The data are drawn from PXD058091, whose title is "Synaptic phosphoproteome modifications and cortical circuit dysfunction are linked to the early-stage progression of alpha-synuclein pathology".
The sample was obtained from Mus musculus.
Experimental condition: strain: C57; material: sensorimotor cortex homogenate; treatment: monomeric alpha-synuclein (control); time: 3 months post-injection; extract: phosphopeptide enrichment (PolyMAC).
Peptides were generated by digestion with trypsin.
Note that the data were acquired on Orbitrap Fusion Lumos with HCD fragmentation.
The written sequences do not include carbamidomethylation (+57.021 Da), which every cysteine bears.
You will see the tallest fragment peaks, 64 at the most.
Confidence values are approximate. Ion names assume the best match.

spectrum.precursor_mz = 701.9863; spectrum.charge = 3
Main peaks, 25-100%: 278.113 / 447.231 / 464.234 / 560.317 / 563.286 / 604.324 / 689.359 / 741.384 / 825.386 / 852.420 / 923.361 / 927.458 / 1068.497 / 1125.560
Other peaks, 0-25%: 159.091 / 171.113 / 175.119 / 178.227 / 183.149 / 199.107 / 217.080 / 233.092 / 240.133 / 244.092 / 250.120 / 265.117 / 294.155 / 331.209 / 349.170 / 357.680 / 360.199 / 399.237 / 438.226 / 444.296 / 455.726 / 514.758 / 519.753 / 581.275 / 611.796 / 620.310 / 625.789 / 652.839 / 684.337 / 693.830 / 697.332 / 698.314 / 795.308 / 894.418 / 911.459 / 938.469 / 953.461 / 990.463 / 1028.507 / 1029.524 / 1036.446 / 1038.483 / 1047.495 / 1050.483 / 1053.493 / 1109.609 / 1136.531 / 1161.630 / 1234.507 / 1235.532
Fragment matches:
* 1068.497 = y10
* 689.359 = y7
* 447.231 = y5
* 560.317 = y6
* 825.386 = b8-98
* 852.420 = y8
* 923.361 = b8
* 953.461 = y9
* 175.119 = y1
* 360.199 = y4
* 697.332 = b7-98
* 349.170 = b7-98^2
* 1053.493 = b10-98
* 1234.507 = b11-18
* 795.308 = b7
* 938.469 = b9-98
* 1036.446 = b9
* 1050.483 = y10-18
* 399.237 = b3
Ranked matches:
  RIEGS[Phospho]GDQIDTYELSGGAR [0.99]
Modifications: phosphorylation on S5 | Calculated monoisotopic mass: 2102.9270 Da | Precursor error: +4.8 ppm | Explained intensity: 37% | From protein: Dynamin-1 (Dnm1, P39053) | Location: 343-361 | Neutral mass: 2102.937 Da
Probably co-isolated: YNPTWHCIVGR/2 at m/z 701.84, with b2 278.113, y3 331.209, y4 444.296, y5 604.324, y6 741.384, y7 927.458, y8 1028.507, y9 1125.560